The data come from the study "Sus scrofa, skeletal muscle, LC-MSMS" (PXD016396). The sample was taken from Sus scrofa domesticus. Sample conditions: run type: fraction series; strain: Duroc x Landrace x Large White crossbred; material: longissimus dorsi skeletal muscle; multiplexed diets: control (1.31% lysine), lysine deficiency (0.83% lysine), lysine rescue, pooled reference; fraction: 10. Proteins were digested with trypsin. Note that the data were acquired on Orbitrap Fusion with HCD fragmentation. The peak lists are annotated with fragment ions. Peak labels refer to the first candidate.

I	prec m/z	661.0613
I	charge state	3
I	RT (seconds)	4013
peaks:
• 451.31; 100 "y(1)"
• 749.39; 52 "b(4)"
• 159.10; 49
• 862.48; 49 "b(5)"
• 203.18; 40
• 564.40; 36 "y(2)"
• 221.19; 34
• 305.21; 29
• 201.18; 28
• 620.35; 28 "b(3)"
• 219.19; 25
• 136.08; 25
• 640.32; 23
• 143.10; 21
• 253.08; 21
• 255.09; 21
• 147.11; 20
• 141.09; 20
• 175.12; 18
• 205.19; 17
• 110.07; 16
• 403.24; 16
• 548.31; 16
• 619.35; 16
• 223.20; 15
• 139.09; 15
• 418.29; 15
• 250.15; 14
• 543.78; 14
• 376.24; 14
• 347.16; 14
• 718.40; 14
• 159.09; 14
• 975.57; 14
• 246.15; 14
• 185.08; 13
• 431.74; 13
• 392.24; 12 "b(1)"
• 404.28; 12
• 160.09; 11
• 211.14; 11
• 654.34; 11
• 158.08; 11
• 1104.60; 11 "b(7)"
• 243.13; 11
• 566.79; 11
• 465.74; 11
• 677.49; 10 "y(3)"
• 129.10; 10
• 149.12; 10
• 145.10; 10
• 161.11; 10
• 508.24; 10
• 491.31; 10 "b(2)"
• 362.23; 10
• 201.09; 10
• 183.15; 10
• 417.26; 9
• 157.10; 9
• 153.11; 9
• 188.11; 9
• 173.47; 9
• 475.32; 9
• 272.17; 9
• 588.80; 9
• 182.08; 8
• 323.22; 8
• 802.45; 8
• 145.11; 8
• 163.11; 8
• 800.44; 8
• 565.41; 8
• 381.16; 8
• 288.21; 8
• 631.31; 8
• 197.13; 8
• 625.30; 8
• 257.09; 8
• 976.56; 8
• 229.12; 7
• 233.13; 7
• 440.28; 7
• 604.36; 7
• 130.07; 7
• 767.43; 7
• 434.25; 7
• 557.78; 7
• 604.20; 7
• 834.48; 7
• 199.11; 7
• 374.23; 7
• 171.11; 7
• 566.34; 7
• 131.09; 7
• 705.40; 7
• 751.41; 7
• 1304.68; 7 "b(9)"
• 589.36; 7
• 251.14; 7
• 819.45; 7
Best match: [iTRAQ8plex]-SVEELLEAELLK[iTRAQ8plex]
ID confidence: confident, 99%
Not ruled out: nothing close
Chemical formula: C75[13C]14H153N19[15N]2O28 | Calculated monoisotopic mass: 1980.1604 Da | Precursor mass error: +0.8 ppm | Explained intensity: 22% | Bonds covered: 9 of 11 | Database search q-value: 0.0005 | Measured neutral mass: 1980.162 Da | Residues whose order the peaks leave open: L6-E7, A8-E9